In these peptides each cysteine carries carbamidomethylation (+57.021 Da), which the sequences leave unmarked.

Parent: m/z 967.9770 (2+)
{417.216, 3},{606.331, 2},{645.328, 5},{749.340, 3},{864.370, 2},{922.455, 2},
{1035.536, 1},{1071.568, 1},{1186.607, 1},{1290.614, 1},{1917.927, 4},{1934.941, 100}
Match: LQQELDDLVVDLDNQR with a sodium ion in place of a proton (+21.982 Da); the site is not settled, probability 40%
Precursor neutral mass: 1933.939 Da
Peak labels: y3 = 417.216, y5 = 645.328, y9 = 1071.568, y10 = 1186.607, b6 = 749.340, b7 = 864.370, b11 = 1290.614, p = 1934.941

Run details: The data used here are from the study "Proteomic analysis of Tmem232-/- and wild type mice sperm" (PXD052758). The sample was sourced from Mus musculus. Experimental condition: material: sperm from caudal epididymis; time: 8 weeks old; multiplexed genotypes: Tmem232 knockout and wild type. Proteolytic enzyme: trypsin. MS used: timsTOF Pro. Fragments with a clear isotope pattern were recalculated as singly charged ions.